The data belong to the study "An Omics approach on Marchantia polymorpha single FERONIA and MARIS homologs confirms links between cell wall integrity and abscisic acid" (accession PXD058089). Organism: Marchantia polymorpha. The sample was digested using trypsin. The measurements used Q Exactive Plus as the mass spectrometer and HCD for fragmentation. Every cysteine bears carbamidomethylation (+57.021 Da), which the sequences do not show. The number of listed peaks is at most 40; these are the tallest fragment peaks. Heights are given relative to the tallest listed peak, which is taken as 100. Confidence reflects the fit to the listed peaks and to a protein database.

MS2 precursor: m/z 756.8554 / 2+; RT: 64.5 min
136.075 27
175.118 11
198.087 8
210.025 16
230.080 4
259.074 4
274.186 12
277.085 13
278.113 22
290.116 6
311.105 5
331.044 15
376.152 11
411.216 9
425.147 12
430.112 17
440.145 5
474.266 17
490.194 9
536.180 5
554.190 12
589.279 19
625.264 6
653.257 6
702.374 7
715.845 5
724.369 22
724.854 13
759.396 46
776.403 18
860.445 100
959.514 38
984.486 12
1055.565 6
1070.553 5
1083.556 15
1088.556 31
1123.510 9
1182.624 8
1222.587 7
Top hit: GGYM[Oxidation]EVTGLDAEVR
Confidence: almost certain
Modifications: oxidation on M4; Chemical formula: C63H101N17O24S; Intensity explained: 68%; From protein: alanine transaminase (AXG93_4620s2190, A0A176VX62); Measured neutral mass: 1511.696 Da
Peak assignments: 136.08 -> Imm-Y, 175.12 -> y1, 259.07 -> int M[Oxidation]E-H2O, 274.19 -> y2, 277.09 -> int M[Oxidation]E, 278.11 -> b3, 311.11 -> int YM[Oxidation], 376.15 -> int M[Oxidation]EV, 425.15 -> b4, 440.15 -> int YM[Oxidation]E, 474.27 -> y4, 490.19 -> b5-CH4SO, 536.18 -> b5-H2O, 554.19 -> b5, 625.26 -> a6, 653.26 -> b6, 702.37 -> y6, 724.85 -> prec-CH4SO²⁺, 759.40 -> y7, 860.45 -> y8, 959.51 -> y9, 1070.55 -> y10-H2O, 1088.56 -> y10